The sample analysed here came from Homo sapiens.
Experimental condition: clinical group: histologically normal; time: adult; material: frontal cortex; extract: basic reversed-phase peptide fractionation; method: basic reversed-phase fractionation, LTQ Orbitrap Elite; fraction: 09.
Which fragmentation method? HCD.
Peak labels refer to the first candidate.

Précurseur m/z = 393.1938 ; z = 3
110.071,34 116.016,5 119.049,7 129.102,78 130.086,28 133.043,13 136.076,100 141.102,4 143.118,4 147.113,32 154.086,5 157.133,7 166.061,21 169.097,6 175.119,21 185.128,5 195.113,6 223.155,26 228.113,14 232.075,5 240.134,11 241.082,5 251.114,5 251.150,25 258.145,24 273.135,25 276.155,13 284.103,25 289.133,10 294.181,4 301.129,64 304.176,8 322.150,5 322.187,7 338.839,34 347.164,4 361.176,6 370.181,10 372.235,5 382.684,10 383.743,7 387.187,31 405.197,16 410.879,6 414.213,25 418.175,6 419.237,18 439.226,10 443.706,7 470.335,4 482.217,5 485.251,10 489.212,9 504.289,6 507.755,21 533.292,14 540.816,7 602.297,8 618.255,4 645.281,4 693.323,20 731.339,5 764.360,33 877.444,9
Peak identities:
147.11	y(1)
276.16	y(2)
405.20	y(3)
533.29	y(4)
693.32	y(5)
347.16	y(5)^2
764.36	y(6)
382.68	y(6)^2
877.44	y(7)
439.23	y(7)^2
507.76	y(8)^2
338.84	y(8)^3
301.13	b(2)
414.21	b(3)
485.25	b(4)
645.28	b(5)
387.19	b(6)^2
129.10	y(1)-H2O
130.09	y(1)-NH3
258.15	y(2)-H2O
273.14	a(2)
157.13	int. LA-CO
185.13	int. LA
223.16	int. HL-CO
232.08	int. AC(cam)
251.15	int. HL
289.13	int. C(cam)K
322.19	int. HLA
418.18	int. C(cam)KE
482.22	int. HLAC(cam)
489.21	int. AC(cam)KE
110.07	imm(H)
133.04	imm(C(cam))
136.08	imm(Y)
Leading candidate: YHLAC(cam)KEEK
Estimated confidence: firm, 99%
Backbone bonds with an ion: 8 of 8; Species: Homo sapiens; Observed mass: 1176.560 Da